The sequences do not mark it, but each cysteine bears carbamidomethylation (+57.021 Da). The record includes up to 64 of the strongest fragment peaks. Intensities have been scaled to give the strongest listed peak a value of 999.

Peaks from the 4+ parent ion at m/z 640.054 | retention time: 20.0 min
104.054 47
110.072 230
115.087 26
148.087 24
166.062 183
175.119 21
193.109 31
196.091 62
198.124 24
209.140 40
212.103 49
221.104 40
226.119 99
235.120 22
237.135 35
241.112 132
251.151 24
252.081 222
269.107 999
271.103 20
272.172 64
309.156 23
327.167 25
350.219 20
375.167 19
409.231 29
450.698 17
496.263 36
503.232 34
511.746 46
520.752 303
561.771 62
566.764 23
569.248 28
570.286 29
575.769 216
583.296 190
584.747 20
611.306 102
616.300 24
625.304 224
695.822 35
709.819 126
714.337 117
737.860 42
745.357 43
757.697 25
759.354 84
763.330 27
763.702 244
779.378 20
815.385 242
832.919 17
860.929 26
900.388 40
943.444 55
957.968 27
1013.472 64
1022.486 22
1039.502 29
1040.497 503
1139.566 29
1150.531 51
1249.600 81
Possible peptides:
#1 MHPNYGHGHHIHVPQTMSSHPR - 0.99
Elemental formula: C110H161N39O29S2; Intensity explained: 71%; Bond coverage: 15 of 21; Protein: E3 ubiquitin-protein ligase Arkadia (RNF111, Q6ZNA4); Location: 779-800; Observed mass: 2556.187 Da; Residues the ladder does not order: M1-H2, P3-N4, G6-H7, G8-H10, I11-H12
Interpreted peaks: 175.119 = y1, 272.172 = y2, 409.231 = y3, 496.263 = y4, 583.296 = y5, 714.337 = y6, 815.385 = y7, 943.444 = y8, 1040.497 = y9, 520.752 = y9++, 1139.566 = y10, 570.286 = y10++, 860.929 = y15++, 957.968 = y17++, 1039.502 = y18++, 763.702 = y20+++, 269.107 = b2, 584.747 = b10++, 709.819 = b12++, 759.354 = b13++, 1022.486 = y9-H2O, 511.746 = y9-H2O++, 561.771 = y10-NH3++, 241.112 = a2, 198.124 = internal PQ-CO, 209.140 = internal HV-CO, 212.103 = internal PN, 226.119 = internal PQ, 235.120 = internal HP, 237.135 = internal HV, 251.151 = internal HI, 309.156 = internal PQT-H2O, 327.167 = internal PQT, 350.219 = internal IHV, 375.167 = internal PNY, 569.248 = internal PNYGH, 104.054 = imm(M), 110.072 = imm(H)

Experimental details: The origin of the sample is Homo sapiens. The sample: strain: U2OS; material: cells; method: Q Exactive HF; fraction: F3. Peptides were produced with trypsin as the protease. Ions fragmented via HCD.